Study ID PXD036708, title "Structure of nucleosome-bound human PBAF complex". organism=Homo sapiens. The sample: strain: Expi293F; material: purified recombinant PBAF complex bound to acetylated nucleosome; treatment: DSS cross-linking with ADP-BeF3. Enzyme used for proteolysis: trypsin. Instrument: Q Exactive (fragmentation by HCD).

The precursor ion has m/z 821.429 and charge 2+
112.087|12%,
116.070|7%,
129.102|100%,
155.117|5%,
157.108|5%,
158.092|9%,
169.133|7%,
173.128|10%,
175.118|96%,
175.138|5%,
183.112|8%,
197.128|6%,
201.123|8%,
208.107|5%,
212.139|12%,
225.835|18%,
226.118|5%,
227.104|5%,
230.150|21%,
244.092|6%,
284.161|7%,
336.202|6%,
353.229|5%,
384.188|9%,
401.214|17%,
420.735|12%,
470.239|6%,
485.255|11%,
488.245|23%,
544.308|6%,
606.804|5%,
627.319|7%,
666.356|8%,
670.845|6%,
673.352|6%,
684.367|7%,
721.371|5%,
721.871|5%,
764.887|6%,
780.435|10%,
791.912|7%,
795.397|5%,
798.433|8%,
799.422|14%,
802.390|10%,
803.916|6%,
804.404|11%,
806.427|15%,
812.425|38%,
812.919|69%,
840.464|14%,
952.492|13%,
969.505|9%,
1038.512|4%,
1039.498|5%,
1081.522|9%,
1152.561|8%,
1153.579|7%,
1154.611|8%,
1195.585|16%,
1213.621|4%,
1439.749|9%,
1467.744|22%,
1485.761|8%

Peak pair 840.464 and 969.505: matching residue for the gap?
They sit 129.041 apart, and that matches glutamate (E) (residue mass 129.043).

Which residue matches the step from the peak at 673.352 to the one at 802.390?
Gap: 129.038 | Match: glutamate (E) | Residue mass: 129.043

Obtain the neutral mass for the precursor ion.
In daltons, 1640.843, from (m/z − 1.00728) × 2.

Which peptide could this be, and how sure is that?
ISTKNEEPVRSPER (prob. 0.99)

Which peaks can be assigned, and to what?
175.118: y1+; 401.214: y3+; 488.245: y4+; 840.464: y7+; 420.735: y7++; 969.505: y8+; 485.255: y8++; 606.804: y10++; 670.845: y11++; 721.371: y12++; 764.887: y13++; 201.123: b2+; 544.308: b5+; 673.352: b6+; 802.390: b7+; 1154.611: b10+; 1467.744: b13+; 157.108: y1-H2O+; 158.092: y1-NH3+; 384.188: y3-NH3+; 470.239: y4-H2O+; 627.319: y5-NH3+; 952.492: y8-NH3+; 1081.522: y9-NH3+; 1195.585: y10-NH3+; 183.112: b2-H2O+; 284.161: b3-H2O+; 173.128: a2+; 1439.749: a13+; 812.425: precursor-H2O++; 812.919: precursor-NH3++; 169.133: int PV-CO; 197.128: int PV; 212.139: int TK-H2O; 227.104: int EP; 230.150: int TK; 244.092: int NE; 353.229: int PVR; 666.356: int PVRSPE; 112.087: immonium R-NH3; 721.871: y12++ M+1

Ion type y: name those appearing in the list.
y1, y3, y4, y7, y8, y10, y11, y12 and y13.